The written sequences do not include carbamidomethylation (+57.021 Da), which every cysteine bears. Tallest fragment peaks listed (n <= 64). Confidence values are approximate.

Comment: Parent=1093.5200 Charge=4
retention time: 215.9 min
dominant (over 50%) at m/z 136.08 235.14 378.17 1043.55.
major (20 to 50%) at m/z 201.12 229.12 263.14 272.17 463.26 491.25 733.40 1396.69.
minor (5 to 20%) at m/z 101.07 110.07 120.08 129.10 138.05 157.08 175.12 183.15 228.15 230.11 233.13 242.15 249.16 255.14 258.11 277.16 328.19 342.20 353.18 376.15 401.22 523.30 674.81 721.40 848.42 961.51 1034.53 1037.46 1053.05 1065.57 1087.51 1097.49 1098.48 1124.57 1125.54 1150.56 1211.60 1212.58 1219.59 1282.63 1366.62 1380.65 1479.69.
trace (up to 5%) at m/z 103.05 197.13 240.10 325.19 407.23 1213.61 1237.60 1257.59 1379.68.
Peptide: YVDILPYDYNRVELSEIN(deam)GDAGSNYINASYIDGFKEPR, probability 70% or YVDILPYDYN(deam)RVELSEINGDAGSNYINASYIDGFKEPR, probability 15% or none of these, probability 15%
The doubt is over which residue is modified.
Source protein: Receptor-type tyrosine-protein phosphatase C (PTPRC, P08575)
Protein positions: 683-720
Species: Homo sapiens
Explained peaks (best match): 175.12 is y1; 272.17 is y2; 401.22 is y3; 733.40 is y6; 848.42 is y7; 961.51 is y8; 1124.57 is y9; 1211.60 is y10; 1282.63 is y11; 1396.69 is y12; 1087.51 is y20^2; 263.14 is b2; 378.17 is b3; 491.25 is b4; 255.14 is y2-NH3; 1479.69 is b26-NH3^2; 235.14 is a2; 463.26 is a4; 201.12 is internal-LS; 229.12 is internal-DI; 249.16 is internal-YI-CO; 277.16 is internal-YI; 328.19 is internal-VDI; 342.20 is internal-DIL; 376.15 is internal-PYD; 120.08 is imm F; 136.08 is imm Y

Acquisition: Species: Homo sapiens. The enzyme used for digestion was trypsin. Fragmentation was carried out by HCD.